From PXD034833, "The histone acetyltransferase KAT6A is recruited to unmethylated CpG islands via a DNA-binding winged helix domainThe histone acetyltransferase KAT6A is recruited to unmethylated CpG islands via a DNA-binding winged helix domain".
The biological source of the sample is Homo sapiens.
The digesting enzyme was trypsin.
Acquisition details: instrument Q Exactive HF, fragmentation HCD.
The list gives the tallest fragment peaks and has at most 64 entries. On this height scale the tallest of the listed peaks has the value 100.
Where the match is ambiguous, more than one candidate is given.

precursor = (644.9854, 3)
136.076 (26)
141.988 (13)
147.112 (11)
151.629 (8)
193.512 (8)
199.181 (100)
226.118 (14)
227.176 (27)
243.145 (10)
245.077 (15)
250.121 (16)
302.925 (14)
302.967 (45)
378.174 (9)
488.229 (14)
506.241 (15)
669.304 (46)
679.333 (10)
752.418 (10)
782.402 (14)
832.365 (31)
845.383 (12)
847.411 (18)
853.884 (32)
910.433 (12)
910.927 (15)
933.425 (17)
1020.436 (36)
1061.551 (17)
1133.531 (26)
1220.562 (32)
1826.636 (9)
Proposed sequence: LLDENKSLSTYYQQCK
Reliability: secure, 99%
Modifications: none; Chemical formula: C84H133N21O29S; Intensity explained: 75%; Bonds covered: 12 of 15; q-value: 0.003; Protein: Mitogen-activated protein kinase kinase kinase 7 (MAP3K7, O43318); Protein positions: 574-589; Taxon: Homo sapiens; Order not fixed by the main ion series: D3-K6
Peak identities: 147.112 y1; 250.121 y2; 378.174 y3; 506.241 y4; 669.304 y5; 832.365 y6; 933.425 y7; 1020.436 y8; 1133.531 y9; 1220.562 y10; 853.884 y14++; 910.433 y15++; 227.176 b2; 488.229 y4-H2O; 845.383 y14-NH3++; 782.402 b7-H2O; 199.181 a2; 243.145 internal NK; 245.077 internal DE; 136.076 Imm-Y; 910.927 y15++ iso1